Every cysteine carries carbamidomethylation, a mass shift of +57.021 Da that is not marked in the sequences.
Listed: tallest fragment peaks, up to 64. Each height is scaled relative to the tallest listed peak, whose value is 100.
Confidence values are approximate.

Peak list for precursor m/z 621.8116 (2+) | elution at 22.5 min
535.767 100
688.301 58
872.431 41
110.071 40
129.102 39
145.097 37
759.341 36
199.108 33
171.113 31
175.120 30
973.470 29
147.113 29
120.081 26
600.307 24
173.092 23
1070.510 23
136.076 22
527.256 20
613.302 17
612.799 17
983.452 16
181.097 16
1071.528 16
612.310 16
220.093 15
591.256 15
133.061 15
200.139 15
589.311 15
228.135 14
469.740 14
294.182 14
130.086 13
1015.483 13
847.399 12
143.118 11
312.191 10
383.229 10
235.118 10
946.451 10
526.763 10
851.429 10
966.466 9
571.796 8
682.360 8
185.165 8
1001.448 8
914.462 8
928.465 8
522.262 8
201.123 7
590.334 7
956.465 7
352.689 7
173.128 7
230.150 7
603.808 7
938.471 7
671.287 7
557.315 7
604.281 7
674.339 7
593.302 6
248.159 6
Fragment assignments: 133.061 [y1 +N], 220.093 [y2 +S], 591.256 [y5 +HSF], 688.301 [y6 +P], 759.341 [y7 +A], 872.431 [y8 +L], 973.470 [y9 +T], 1070.510 [y10 +P], 535.767 [y10²⁺], 173.092 [b2 +TA], 671.287 [y6-NH3], 526.763 [y10-H2O²⁺], 527.256 [y10-NH3²⁺], 145.097 [a2], 612.799 [precursor-H2O²⁺], 613.302 [precursor-NH3²⁺], 171.113 [int PT-CO], 181.097 [int PT-H2O], 199.108 [int PT], 235.118 [int PH], 294.182 [int PTL-H2O], 312.191 [int PTL], 383.229 [int APTL], 110.071 [imm. H], 120.081 [imm. F]
Shortlist:
  TAPTLAPHSFSN (0.99)
Modified residues: none
Molecular formula: C55H83N15O18
Calculated monoisotopic mass: 1241.6041 Da
Bond coverage: 8 of 11
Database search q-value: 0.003
Organism: Scophthalmus maximus
Precursor neutral mass: 1241.609 Da
Peptide ends: one end was not made by the enzyme
Order not fixed by the main ion series: T1-A2, H8-F10

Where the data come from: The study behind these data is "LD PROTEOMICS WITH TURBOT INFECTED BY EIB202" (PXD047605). Source organism: Scophthalmus maximus. Experimental condition: material: liver lipid droplets; time: 48 hours post-injection; treatment: PBS injection (control). Proteins were subjected to digestion with trypsin. These are HCD spectra acquired on Q Exactive HF.